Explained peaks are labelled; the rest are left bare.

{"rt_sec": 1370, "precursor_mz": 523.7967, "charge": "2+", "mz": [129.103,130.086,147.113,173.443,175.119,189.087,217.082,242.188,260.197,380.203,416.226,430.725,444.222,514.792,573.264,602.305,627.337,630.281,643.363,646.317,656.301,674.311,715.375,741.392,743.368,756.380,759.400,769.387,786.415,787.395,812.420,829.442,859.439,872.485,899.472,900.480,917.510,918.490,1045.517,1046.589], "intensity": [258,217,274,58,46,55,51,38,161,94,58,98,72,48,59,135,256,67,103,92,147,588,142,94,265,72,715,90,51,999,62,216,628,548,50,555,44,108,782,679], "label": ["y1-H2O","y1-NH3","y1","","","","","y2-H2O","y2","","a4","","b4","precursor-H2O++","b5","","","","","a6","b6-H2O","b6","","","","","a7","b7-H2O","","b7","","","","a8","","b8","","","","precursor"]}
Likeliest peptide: GTERETILK
Probability correct: 99%
Modifications: none; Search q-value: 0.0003; Neutral mass: 1045.579 Da

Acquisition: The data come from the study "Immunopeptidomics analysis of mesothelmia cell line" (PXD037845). Species sampled: Homo sapiens. Protease: none. For these measurements the instrument was Orbitrap Fusion.